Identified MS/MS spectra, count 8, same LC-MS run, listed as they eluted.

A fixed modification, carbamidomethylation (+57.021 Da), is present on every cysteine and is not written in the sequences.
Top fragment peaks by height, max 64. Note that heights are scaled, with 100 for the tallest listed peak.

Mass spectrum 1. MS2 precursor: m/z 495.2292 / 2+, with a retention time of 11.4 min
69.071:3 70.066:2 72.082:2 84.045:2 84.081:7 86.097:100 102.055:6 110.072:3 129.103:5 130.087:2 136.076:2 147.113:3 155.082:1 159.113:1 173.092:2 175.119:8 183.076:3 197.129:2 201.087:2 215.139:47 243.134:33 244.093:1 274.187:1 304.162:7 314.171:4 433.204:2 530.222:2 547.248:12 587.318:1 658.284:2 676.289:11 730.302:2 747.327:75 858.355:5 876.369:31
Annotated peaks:
- Imm-E-H2O, 84.05
- Imm-L/I, 86.10
- Imm-E, 102.06
- int. EA-CO, 173.09
- y1, 175.12
- int. EA-H2O, 183.08
- int. EA, 201.09
- a2, 215.14
- b2, 243.13
- int. EN, 244.09
- y2, 304.16
- b3, 314.17
- y3, 433.20
- y4-NH3, 530.22
- y4, 547.25
- y5-H2O, 658.28
- y5, 676.29
- y6-NH3, 730.30
- y6, 747.33
- y7-H2O, 858.36
- y7, 876.37
Matches:
1. IEAENEER: firm, 99%
Chemical formula: C39H64N12O18
Theoretical neutral mass: 988.4462 Da
Bonds covered: 7 of 7
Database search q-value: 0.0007

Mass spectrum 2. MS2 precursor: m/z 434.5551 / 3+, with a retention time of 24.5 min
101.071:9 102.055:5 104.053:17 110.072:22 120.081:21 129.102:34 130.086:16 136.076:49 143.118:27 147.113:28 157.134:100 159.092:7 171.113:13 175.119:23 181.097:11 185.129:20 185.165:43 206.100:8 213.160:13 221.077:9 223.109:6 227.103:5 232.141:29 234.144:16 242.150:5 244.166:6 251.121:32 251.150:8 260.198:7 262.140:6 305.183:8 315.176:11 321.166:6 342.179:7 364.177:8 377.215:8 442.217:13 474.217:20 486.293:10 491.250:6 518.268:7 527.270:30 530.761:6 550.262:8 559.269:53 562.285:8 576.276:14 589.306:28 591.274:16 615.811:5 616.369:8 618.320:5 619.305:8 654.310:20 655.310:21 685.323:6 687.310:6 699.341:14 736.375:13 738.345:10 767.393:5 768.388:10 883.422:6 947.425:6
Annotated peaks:
- Imm-Q, 101.07
- Imm-E, 102.06
- Imm-M, 104.05
- Imm-H, 110.07
- y1-H2O, 129.10
- y1-NH3, 130.09
- y1, 147.11
- a2, 157.13
- b2, 185.13
- y2, 234.14
- b3, 242.15
- y3, 305.18
- y8-CH4SO^2, 442.22
- y8^2, 474.22
- y10-CH4SO^2, 527.27
- y9^2, 530.76
- y10-H2O^2, 550.26
- y10^2, 559.27
- y5, 562.29
- y11^2, 615.81
- y6, 699.34
- y8-CH4SO, 883.42
- y8, 947.43
Matches:
1. ALGLTM[Oxidation]HEQASK: firm, 99%
Chemical formula: C54H92N16O19S
Theoretical neutral mass: 1300.6445 Da
Bonds covered: 9 of 11
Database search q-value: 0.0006

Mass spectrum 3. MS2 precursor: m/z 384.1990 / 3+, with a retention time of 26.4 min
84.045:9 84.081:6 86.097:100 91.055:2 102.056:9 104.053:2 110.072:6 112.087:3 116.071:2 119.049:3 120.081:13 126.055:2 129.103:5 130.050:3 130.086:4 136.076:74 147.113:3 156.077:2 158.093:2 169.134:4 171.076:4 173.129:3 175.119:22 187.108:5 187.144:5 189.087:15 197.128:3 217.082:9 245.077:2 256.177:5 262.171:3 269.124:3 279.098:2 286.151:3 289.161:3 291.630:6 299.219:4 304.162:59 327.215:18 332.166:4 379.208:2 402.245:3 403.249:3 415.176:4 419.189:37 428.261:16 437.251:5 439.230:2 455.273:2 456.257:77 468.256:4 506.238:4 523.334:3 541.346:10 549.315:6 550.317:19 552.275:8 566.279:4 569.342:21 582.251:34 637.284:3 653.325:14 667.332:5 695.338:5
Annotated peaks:
- Imm-E-H2O, 84.05
- Imm-L/I, 86.10
- Imm-E, 102.06
- Imm-R-NH3, 112.09
- b2-NH3^2, 120.08
- Imm-Y, 136.08
- y1-NH3, 158.09
- y1, 175.12
- int. DE-CO, 217.08
- int. DE, 245.08
- b2, 256.18
- int. YD, 279.10
- y2-H2O, 286.15
- y4^2, 291.63
- a3, 299.22
- y2, 304.16
- b3, 327.22
- y8^3, 332.17
- y3, 419.19
- a4, 428.26
- b4-NH3, 439.23
- b4, 456.26
- a5, 541.35
- b5, 569.34
- y4, 582.25
- y5, 695.34
Matches:
1. RVAEIYDER: firm, 99%
Chemical formula: C49H79N15O17
Theoretical neutral mass: 1149.5778 Da
Bonds covered: 8 of 8
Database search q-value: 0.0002

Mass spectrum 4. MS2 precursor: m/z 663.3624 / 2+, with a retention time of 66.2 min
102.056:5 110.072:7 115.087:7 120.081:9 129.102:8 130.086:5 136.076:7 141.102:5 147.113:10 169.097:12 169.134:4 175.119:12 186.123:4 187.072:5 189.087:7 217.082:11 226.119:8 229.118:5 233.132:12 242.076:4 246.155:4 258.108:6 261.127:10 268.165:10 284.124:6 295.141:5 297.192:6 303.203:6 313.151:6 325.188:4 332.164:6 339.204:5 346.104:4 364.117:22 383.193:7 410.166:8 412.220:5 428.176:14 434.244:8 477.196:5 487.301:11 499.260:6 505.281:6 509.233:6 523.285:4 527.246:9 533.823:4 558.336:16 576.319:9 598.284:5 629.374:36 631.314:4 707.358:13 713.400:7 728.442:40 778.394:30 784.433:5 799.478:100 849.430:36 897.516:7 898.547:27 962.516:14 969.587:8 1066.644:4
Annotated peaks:
- int. PA-CO, 141.10
- int. PA, 169.10
- y1, 175.12
- int. GPA, 226.12
- b3-H2O, 242.08
- y2, 246.16
- int. PAV, 268.17
- int. SGPA, 313.15
- int. GPAV, 325.19
- int. PAVA, 339.20
- b5-H2O, 410.17
- b5, 428.18
- y5, 487.30
- b6-H2O, 509.23
- b6, 527.25
- y12^2, 533.82
- y6, 558.34
- b7, 598.28
- y7, 629.37
- y8, 728.44
- y9, 799.48
- y10, 898.55
- y11, 969.59
- y12, 1066.64
Matches:
1. DSGPAVAVAAGLAAR: firm, 99%
Chemical formula: C56H96N18O19
Theoretical neutral mass: 1324.7099 Da
Bonds covered: 10 of 14
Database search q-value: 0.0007
Probably mixed in: SEM[Oxidation]LAAMAAMGVK [z=2] - y1 147.11, b2 217.08, y3 303.20, b3 364.12, y4 434.24, y5 505.28, y6 576.32, y7 707.36, y8 778.39, y9 849.43, y10 962.52

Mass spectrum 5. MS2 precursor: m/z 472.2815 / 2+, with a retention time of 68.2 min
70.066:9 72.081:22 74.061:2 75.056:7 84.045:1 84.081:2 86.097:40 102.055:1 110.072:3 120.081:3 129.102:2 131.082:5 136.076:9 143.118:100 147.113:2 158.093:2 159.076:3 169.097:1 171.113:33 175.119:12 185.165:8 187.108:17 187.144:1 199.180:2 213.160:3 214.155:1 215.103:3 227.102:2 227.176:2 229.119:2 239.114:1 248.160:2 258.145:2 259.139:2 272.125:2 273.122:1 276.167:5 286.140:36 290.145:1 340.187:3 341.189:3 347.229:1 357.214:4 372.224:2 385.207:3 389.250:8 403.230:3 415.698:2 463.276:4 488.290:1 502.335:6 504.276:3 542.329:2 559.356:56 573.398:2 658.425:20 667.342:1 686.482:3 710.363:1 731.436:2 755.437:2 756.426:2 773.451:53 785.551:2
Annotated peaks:
- Imm-V, 72.08
- Imm-T, 74.06
- Imm-L/I, 86.10
- a2, 143.12
- y1-NH3, 158.09
- b2, 171.11
- y1, 175.12
- int. DV-CO, 187.11
- int. LL-CO, 199.18
- int. DV, 215.10
- int. LL, 227.18
- int. ID, 229.12
- a3, 258.15
- y2-NH3, 259.14
- int. DVG, 272.13
- y2, 276.17
- b3, 286.14
- a4, 357.21
- y3-NH3, 372.22
- b4, 385.21
- y3, 389.25
- precursor-H2O^2, 463.28
- y4, 502.34
- y5-NH3, 542.33
- y5, 559.36
- y6, 658.43
- y7-H2O, 755.44
- y7-NH3, 756.43
- y7, 773.45
Matches:
1. GIDVGLLTR: firm, 99%
Chemical formula: C41H74N12O13
Theoretical neutral mass: 942.5498 Da
Bonds covered: 7 of 8
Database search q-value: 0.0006

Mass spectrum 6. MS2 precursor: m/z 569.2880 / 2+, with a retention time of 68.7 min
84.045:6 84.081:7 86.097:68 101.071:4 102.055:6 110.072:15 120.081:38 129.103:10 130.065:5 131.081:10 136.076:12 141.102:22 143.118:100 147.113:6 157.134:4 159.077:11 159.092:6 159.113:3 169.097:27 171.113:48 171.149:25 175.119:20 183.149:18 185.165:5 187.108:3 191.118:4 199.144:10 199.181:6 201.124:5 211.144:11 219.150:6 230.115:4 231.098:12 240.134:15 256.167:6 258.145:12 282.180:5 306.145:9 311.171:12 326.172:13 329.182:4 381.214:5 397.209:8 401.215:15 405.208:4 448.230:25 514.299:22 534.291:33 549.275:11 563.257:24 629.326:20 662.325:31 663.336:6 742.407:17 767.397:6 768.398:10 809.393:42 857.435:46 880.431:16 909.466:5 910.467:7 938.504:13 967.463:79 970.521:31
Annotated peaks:
- Imm-F, 120.08
- int. SA-CO, 131.08
- a2, 143.12
- int. SA, 159.08
- Imm-W, 159.09
- int. VS-CO, 159.11
- b2, 171.11
- y1, 175.12
- int. VS, 187.11
- b3-H2O, 240.13
- b3, 258.15
- int. SAF, 306.15
- b4-H2O, 311.17
- b4, 329.18
- y3, 448.23
- y4, 563.26
- y5, 662.33
- y6, 809.39
- y7, 880.43
- y8, 967.46
Matches:
1. AVSAFVDWSR: firm, 99%
Chemical formula: C52H76N14O15
Theoretical neutral mass: 1136.5615 Da
Bonds covered: 7 of 9
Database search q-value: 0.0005
Probably mixed in: APLDLDLPER [z=2] - b2 169.10, b3 282.18, b4 397.21, y3 401.22, y4 514.30, y5 629.33, y6 742.41, y7 857.44, y8 970.52

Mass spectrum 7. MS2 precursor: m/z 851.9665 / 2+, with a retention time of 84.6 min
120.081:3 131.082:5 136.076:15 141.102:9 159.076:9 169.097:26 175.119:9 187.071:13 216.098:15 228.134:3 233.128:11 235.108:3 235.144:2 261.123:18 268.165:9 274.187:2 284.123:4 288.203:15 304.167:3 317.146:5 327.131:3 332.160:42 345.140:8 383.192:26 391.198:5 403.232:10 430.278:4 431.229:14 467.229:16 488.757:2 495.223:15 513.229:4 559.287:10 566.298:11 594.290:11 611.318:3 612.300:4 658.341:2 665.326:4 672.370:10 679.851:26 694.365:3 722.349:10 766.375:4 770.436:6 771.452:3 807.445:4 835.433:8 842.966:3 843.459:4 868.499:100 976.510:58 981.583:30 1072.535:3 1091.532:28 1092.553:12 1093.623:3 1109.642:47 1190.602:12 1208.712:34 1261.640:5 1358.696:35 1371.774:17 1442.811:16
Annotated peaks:
- Imm-Y, 136.08
- int. PA-CO, 141.10
- int. PA, 169.10
- y1, 175.12
- int. VQ, 228.13
- a2, 233.13
- int. AY, 235.11
- b2, 261.12
- y2, 274.19
- a3, 304.17
- b3, 332.16
- int. YVQ, 391.20
- y4, 430.28
- int. PAYV, 431.23
- a4, 467.23
- b4, 495.22
- int. PAYVQ, 559.29
- a5, 566.30
- b5, 594.29
- int. PAYVQL, 672.37
- b6, 722.35
- y14^2, 770.44
- y7, 771.45
- a7, 807.45
- b7, 835.43
- precursor-H2O^2, 842.97
- precursor-NH3^2, 843.46
- y8, 868.50
- y9, 981.58
- y10, 1109.64
- y11, 1208.71
- y12, 1371.77
- y13, 1442.81
Matches:
1. YPAYVQLPNNLGVVR: firm, 99%
Chemical formula: C79H123N21O21
Theoretical neutral mass: 1701.9202 Da
Bonds covered: 11 of 14
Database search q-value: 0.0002
Probably mixed in: SAGEPAVDPLTFDDLR [z=2] - b2 159.08, b3 216.10, y2 288.20, b4 345.14, y3 403.23, b6 513.23, b7 612.30, y5 665.33, y6 766.38, y8 976.51, y9 1091.53, y10 1190.60, y11 1261.64, y12 1358.70

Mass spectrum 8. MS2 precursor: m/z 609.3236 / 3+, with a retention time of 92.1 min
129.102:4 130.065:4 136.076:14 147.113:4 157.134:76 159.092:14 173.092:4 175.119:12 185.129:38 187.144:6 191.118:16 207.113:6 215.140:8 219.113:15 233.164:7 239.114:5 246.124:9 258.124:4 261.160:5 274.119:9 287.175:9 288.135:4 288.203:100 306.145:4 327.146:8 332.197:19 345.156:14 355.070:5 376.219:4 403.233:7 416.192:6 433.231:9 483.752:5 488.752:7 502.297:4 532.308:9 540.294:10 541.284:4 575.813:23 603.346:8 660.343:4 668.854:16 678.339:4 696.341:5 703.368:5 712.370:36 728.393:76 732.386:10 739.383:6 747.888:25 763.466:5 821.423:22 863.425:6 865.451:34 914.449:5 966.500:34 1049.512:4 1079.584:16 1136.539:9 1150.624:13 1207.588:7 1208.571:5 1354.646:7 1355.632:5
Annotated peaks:
- a2, 157.13
- Imm-W, 159.09
- y1, 175.12
- b2, 185.13
- int. LT-CO, 187.14
- int. FA-CO, 191.12
- int. LT, 215.14
- int. FA, 219.11
- int. LF-CO, 233.16
- int. TH, 239.11
- int. SW-CO, 246.12
- int. WA, 258.12
- int. LF, 261.16
- int. SW, 274.12
- int. FAS-H2O, 288.14
- y2, 288.20
- int. FAS, 306.15
- int. ASW-H2O, 327.15
- b3, 332.20
- int. ASW, 345.16
- b4, 403.23
- int. ASWA, 416.19
- y7^2, 433.23
- y8^2, 483.75
- y4, 502.30
- y9^2, 540.29
- y10^2, 575.81
- y11-NH3^2, 660.34
- y11^2, 668.85
- b13-H2O^2, 703.37
- b13^2, 712.37
- y6, 728.39
- y13^2, 747.89
- y14^2, 821.42
- y7, 865.45
- y8, 966.50
- y9, 1079.58
- y10, 1150.62
Matches:
1. ALFASWALTHPEVDLR: firm, 99%
Chemical formula: C85H128N22O23
Theoretical neutral mass: 1824.9523 Da
Bonds covered: 13 of 15
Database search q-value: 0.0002

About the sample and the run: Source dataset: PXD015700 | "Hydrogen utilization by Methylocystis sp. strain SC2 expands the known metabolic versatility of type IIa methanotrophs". Organism: Methylocystis hydrogenophila. Recorded for this sample: strain: SC2; material: cells. Digestion: trypsin. Acquisition instrument: Q Exactive.